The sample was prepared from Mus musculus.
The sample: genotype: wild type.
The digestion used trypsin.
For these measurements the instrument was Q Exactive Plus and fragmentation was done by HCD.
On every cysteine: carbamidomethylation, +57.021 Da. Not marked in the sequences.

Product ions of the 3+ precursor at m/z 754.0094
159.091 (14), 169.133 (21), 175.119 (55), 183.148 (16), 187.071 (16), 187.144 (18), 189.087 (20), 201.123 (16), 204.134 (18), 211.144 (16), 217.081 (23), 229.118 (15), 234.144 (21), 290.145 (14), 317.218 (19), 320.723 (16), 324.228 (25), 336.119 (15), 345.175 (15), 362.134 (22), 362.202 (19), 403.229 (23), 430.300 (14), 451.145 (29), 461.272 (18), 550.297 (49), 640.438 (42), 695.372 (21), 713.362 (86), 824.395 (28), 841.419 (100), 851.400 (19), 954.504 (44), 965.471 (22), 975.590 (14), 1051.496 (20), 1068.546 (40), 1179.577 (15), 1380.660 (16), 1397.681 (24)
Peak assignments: {"y1 +R": 175.119, "y2 +D": 290.145, "y3 +L": 403.229, "y4 +F": 550.297, "y5 +Y": 713.362, "y6 +Q": 841.419, "y7 +I": 954.504, "y8 +N": 1068.546, "y11 +SNQ": 1397.681, "b2 +DT": 217.081, "y6-NH3": 824.395, "y9-NH3": 1179.577, "y11-NH3": 1380.660, "b3-H2O": 362.134, "a2": 189.087, "internal LD-CO": 201.123, "internal LD": 229.118, "internal YGD": 336.119, "internal YGDD": 451.145}
Ranking: {"DTYGDDPVSNQNIQYFLDR": "99%"}
Elemental formula: C98H142N26O36
Precursor mass error: -0.7 ppm
Intensity explained: 61%
Measured neutral mass: 2259.006 Da
Order not fixed by the main ion series: D1-T2, Y3-V8, S9-Q11